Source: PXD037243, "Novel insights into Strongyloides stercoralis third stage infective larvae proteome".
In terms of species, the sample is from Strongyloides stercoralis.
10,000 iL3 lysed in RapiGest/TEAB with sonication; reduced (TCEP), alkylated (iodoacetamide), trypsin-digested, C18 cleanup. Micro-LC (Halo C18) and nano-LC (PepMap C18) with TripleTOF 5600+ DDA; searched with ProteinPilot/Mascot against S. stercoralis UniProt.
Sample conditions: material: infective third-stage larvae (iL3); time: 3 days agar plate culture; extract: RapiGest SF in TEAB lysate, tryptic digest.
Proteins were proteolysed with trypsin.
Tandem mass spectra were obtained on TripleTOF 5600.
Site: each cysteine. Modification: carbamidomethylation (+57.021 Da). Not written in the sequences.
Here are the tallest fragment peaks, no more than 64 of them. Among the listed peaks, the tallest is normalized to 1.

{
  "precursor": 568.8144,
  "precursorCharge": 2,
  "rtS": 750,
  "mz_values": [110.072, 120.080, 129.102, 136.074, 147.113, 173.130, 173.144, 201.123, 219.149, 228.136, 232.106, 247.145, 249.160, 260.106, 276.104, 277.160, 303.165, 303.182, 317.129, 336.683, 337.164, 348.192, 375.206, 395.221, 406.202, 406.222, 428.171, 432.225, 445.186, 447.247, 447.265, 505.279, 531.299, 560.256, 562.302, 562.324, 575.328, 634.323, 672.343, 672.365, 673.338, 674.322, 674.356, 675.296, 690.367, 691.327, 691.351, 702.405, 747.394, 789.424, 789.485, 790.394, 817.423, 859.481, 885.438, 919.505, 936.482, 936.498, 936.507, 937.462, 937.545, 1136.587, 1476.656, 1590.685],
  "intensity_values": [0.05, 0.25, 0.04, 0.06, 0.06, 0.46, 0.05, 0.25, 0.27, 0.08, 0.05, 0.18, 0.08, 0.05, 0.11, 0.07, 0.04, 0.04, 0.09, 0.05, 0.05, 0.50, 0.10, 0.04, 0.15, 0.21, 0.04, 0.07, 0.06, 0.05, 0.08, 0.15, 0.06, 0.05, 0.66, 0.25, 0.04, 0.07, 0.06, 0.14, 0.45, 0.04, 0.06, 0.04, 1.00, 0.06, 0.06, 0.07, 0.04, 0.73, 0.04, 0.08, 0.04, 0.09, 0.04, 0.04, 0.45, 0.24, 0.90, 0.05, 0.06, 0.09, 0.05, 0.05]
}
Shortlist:
1) SIFVQGVCVK [99%]
Mods: only the fixed ones
Monoisotopic mass: 1135.6060 Da
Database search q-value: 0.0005
Protein match: Uncharacterized protein (A0A0K0EJV9)
Observed mass: 1135.614 Da
Peak assignments: 120.080 immonium F, 129.102 y1-H2O, 147.113 y1, 173.130 a2, 201.123 b2, 219.149 internal FV-CO, 228.136 internal VQ, 247.145 internal FV, 260.106 internal VC, 317.129 internal GVC, 337.164 y6-NH3²⁺, 348.192 b3, 375.206 internal FVQ, 395.221 y7²⁺, 432.225 internal FVQG, 445.186 internal QGVC, 447.265 b4, 505.279 y4, 562.302 y5, 575.328 b5, 673.338 y6-NH3, 690.367 y6, 789.424 y7, 936.498 y8